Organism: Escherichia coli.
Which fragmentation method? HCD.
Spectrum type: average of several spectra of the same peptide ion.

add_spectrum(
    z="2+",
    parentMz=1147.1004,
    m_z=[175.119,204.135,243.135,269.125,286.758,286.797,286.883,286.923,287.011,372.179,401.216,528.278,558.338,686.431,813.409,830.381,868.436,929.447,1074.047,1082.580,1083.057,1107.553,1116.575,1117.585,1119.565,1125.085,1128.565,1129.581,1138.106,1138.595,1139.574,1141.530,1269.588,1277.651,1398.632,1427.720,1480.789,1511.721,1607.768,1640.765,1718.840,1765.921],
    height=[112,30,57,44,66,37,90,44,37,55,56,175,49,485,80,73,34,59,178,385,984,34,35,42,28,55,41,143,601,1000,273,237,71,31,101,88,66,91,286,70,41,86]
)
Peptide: ERIEGVEFFAVNTDAQALRK (confidence 0.90)
Formula: C101H161N29O32
Monoisotopic mass: 2292.1862 Da
Matched intensity: 44%
Interpreted peaks:
243.135: internal IE
269.125: b(2)-NH3
528.278: b(4)
686.431: y(6)
813.409: b(7)
1074.047: b(19)++
1082.580: y(19)++
1107.553: b(9)
1138.595: precursor-NH3++
1277.651: b(11)
1480.789: y(13)
1607.768: b(14)
1765.921: y(16)